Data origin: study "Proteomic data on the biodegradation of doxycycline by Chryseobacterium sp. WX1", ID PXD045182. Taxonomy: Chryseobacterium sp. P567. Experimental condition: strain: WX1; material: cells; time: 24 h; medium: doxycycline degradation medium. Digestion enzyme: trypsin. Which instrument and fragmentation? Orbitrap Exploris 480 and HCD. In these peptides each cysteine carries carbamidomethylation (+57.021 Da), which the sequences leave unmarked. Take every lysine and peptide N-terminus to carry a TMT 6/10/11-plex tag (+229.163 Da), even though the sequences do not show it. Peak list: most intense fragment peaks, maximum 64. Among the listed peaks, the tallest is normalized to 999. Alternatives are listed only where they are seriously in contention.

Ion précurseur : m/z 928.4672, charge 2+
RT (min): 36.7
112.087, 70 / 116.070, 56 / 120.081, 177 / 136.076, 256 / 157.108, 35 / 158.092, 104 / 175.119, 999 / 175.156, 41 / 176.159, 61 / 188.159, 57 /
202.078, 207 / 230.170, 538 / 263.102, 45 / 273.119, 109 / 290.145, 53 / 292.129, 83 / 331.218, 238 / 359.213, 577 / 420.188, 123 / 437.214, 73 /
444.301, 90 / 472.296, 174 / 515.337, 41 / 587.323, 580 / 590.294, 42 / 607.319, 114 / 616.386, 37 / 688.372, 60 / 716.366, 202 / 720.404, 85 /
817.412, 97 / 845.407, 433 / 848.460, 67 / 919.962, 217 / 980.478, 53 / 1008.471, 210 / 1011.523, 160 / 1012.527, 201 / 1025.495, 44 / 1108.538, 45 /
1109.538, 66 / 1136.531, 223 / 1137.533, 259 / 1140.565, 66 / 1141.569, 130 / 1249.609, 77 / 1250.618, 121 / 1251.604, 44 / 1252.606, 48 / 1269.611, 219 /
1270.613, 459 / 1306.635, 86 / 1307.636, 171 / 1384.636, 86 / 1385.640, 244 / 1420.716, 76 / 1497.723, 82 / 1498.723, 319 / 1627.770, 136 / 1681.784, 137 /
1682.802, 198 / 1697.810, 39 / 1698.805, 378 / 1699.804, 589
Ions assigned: 175.119 [y1] | 290.145 [y2] | 437.214 [y3] | 607.319 [y5] | 720.404 [y6] | 848.460 [y7] | 1011.523 [y8] | 1140.565 [y9] | 1269.611 [y10] | 1384.636 [y11] | 1497.723 [y12] | 359.213 [b1] | 472.296 [b2] | 587.323 [b3] | 716.366 [b4] | 845.407 [b5] | 1008.471 [b6] | 1136.531 [b7] | 1249.609 [b8] | 1306.635 [b9] | 157.108 [y1-H2O] | 158.092 [y1-NH3] | 273.119 [y2-NH3] | 420.188 [y3-NH3] | 590.294 [y5-NH3] | 1251.604 [y10-H2O] | 331.218 [a1] | 444.301 [a2] | 688.372 [a4] | 817.412 [a5] | 980.478 [a6] | 1108.538 [a7] | 263.102 [int FD] | 292.129 [int YQ] | 112.087 [immonium R-NH3] | 120.081 [immonium F] | 136.076 [immonium Y] | 230.170 [intact tag] | 1012.527 [y8 M+1] | 1137.533 [b7 M+1] | 1252.606 [y10-H2O M+1]
Candidate: EIDEEYQLGLFDR
Match confidence: 99%
Also possible: nothing close
Modified residues: only the fixed ones
Molecular formula: C80[13C]4H127N18[15N]O28
Mass error: -0.2 ppm
Matched intensity: 66%
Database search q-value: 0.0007
Neutral mass: 1854.920 Da
Order not shown by the fragments: none